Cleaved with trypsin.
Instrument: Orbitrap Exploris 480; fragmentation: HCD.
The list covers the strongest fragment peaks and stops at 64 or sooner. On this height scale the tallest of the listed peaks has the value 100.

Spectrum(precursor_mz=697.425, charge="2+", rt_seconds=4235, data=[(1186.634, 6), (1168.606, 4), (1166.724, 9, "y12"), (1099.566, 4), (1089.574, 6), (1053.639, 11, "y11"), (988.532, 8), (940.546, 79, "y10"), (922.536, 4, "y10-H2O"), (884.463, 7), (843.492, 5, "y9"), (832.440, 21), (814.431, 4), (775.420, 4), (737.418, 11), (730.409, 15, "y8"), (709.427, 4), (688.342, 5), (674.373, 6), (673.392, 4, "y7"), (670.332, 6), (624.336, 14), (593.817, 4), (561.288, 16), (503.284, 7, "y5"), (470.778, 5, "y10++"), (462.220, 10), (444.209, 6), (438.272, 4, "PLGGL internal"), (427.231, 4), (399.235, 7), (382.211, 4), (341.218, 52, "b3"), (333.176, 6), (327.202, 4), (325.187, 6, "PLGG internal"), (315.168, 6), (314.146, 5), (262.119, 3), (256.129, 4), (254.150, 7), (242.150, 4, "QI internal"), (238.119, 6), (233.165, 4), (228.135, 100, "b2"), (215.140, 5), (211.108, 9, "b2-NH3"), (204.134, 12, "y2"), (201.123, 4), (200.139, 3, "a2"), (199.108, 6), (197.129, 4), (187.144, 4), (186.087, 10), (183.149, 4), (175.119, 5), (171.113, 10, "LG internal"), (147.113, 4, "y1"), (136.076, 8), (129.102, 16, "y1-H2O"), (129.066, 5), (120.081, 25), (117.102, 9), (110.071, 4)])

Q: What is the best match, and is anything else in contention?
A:
#1 VQIIPLGGLGEIGK, 95%
Probable co-eluting peptide: AGGAGLGGFLTPTGVGTIVEEGK (3+), giving 129.066 is b2, 186.087 is b3, 314.146 is b5, 333.176 is y3, 427.231 is b6, 462.220 is y4, 561.288 is y5, 674.373 is y6, 688.342 is b9, 775.420 is y7, 832.440 is y8, 988.532 is y10, 1089.574 is y11, 1186.634 is y12